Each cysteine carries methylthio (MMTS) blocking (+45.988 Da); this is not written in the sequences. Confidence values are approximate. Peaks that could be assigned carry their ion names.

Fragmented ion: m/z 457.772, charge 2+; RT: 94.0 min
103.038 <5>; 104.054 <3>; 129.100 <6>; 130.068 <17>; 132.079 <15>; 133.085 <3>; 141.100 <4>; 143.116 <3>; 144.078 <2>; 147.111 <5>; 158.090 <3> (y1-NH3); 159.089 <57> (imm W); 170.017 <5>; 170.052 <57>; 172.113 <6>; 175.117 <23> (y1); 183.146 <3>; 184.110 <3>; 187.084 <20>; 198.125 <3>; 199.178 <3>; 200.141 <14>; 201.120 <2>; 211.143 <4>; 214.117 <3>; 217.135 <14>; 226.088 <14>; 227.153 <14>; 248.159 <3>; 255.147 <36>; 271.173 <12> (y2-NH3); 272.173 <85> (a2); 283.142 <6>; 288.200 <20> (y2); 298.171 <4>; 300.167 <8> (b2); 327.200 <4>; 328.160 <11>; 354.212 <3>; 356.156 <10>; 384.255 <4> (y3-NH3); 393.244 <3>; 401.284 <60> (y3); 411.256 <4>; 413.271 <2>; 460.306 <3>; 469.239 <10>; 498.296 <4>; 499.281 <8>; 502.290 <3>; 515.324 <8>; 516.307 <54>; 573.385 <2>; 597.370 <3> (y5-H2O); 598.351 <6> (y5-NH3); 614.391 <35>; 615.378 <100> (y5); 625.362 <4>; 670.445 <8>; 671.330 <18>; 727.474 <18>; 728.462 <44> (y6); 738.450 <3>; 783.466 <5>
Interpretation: WLDVLIR
Assignment confidence: more likely than not
Lower-ranked matches: WLVDLIR, less likely
Neutral mass: 913.529 Da

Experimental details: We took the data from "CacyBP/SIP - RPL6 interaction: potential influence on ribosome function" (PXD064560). The sample is from Mus musculus. NB2a cells transfected with 3xFLAG-CacyBP/SIP or empty vector; lysates immunoprecipitated on anti-FLAG M2 agarose, washed, and beads digested; nanoLC-MS/MS on Evosep One–Orbitrap Exploris 480 or nanoAcquity–Orbitrap Velos. The sample: strain: NB2a neuroblastoma cell line; material: cell lysate. Digestion enzyme: trypsin.